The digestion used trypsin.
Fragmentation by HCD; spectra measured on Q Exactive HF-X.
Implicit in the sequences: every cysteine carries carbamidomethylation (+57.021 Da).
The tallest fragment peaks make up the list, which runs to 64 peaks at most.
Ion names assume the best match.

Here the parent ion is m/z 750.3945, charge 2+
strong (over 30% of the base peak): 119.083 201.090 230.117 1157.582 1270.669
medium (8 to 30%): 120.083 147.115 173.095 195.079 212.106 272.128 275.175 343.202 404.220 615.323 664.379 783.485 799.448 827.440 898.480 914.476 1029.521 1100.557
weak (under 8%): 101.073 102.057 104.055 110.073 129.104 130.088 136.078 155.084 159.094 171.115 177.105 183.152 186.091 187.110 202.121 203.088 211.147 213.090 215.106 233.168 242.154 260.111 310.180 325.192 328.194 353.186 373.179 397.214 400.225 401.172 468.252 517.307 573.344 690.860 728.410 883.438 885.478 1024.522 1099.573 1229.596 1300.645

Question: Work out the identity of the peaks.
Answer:
147.115 → y1
275.175 → y3
404.220 → y4
517.307 → y5
664.379 → y6
827.440 → y7
898.480 → y8
1029.521 → y9
1100.557 → y10
1157.582 → y11
1270.669 → y12
230.117 → b2
343.202 → b3
400.225 → b4
129.104 → y1-H2O
130.088 → y1-NH3
690.860 → y13-H2O++
212.106 → b2-H2O
213.090 → b2-NH3
325.192 → b3-H2O
202.121 → a2
171.115 → internal LG
203.088 → internal AM
242.154 → internal QL
260.111 → internal GAM
101.073 → immonium Q
102.057 → immonium E
104.055 → immonium M
120.083 → immonium F
136.078 → immonium Y

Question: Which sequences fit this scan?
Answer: TQLGAMAYFIEGAK, very strong